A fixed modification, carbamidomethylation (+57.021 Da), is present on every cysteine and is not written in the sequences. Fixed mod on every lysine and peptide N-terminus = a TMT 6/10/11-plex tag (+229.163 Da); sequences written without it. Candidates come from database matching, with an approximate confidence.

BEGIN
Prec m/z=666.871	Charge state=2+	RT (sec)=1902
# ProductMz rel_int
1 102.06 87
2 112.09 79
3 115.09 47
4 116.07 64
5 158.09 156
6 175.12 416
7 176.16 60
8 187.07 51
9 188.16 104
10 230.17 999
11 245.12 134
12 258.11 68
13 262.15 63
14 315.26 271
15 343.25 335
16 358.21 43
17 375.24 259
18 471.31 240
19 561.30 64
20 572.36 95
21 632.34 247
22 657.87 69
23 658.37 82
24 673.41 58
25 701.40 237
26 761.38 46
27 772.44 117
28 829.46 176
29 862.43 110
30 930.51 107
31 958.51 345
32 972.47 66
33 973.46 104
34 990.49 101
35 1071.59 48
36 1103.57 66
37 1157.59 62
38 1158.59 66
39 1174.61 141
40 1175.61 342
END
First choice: LQTEAGELSR, 99%
Modifications: only the fixed ones
Elemental formula: C53[13C]4H98N15[15N]O20
Calculated mass: 1331.7248 Da
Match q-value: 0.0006
Protein's organism: Mus musculus
Precursor neutral mass: 1331.727 Da
Order not fixed by the main ion series: none
Peak assignments: y1 175.12 | y2 262.15 | y3 375.24 | y5 561.30 | y6 632.34 | y7 761.38 | y8 862.43 | y9 990.49 | b1 343.25 | b2 471.31 | b3 572.36 | b4 701.40 | b5 772.44 | b6 829.46 | b7 958.51 | b8 1071.59 | y1-NH3 158.09 | y2-NH3 245.12 | y3-NH3 358.21 | y9-H2O 972.47 | y9-NH3 973.46 | a1 315.26 | a4 673.41 | a7 930.51 | prec-H2O++ 657.87 | internal GE 187.07 | internal EAG 258.11 | Imm-E 102.06 | Imm-R-NH3 112.09 | cleaved tag 230.17 | prec-H2O++ isotope 658.37

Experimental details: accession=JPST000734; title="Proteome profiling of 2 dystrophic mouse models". The sample material stems from Mus musculus. Sample details: strain: C57BL/6 background; material: tibialis anterior muscle; health: mixed: healthy and Duchenne muscular dystrophy models; multiplexed genotypes: wild type, mdx, mdx52 (3 mice each); fraction: IEF fraction 48. Digested with trypsin. Mass spectrometer: Q Exactive. Fragmentation method: HCD.